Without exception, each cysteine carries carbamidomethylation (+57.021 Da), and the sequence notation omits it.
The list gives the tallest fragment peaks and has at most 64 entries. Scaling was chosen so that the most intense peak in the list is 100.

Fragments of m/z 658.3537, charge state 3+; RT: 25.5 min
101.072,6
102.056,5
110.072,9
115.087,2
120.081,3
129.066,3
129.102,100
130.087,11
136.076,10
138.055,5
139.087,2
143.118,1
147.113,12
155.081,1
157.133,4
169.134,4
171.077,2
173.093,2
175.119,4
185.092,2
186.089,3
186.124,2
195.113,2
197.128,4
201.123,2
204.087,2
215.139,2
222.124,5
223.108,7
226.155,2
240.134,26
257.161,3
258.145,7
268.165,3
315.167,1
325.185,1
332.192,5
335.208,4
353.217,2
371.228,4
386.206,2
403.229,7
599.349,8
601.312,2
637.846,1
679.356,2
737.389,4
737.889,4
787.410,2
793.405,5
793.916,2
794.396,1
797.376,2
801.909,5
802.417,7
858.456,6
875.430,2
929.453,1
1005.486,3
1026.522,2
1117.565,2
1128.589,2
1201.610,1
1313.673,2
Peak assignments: y1 = 147.113; y3 = 332.192; y4 = 403.229; y6 = 599.349; y14++ = 737.389; y15++ = 801.909; y16++ = 858.456; b2 = 258.145; b3 = 371.228; y1-H2O = 129.102; y1-NH3 = 130.087; y2-H2O = 257.161; y3-NH3 = 315.167; y4-NH3 = 386.206; y11-NH3 = 1128.589; y15-NH3++ = 793.405; b2-H2O = 240.134; b3-H2O = 353.217; a1 = 102.056; int. PVA = 268.165; int. PVAG = 325.185; immonium Q = 101.072; immonium F = 120.081; y14++ 13C = 737.889; y15++ 13C = 802.417
Best hit: EKIEAEKGRDAFPVAGQK, probability 0.90
Molecular formula: C86H141N25O28
Monoisotopic mass: 1972.0378 Da
Mass error: +0.8 ppm
Intensity explained: 69%
Backbone bonds with an ion: 7 of 17
Protein: UV excision repair protein RAD23 homolog A (RAD23A, P54725)
Protein positions: 30-47
Organism: Homo sapiens
Neutral mass: 1972.039 Da
Order not fixed by the main ion series: E1-K2, A5-F12, P13-V14, G16-Q17

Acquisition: organism=Homo sapiens. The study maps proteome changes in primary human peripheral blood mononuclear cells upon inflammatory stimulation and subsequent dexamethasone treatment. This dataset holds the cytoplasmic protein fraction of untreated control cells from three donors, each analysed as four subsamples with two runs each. Recorded for this sample: material: peripheral blood mononuclear cells; treatment: untreated control; extract: cytoplasmic proteins; method: LC-MS/MS, Q Exactive. Proteolytic enzyme: trypsin. Precursor fragmentation: HCD.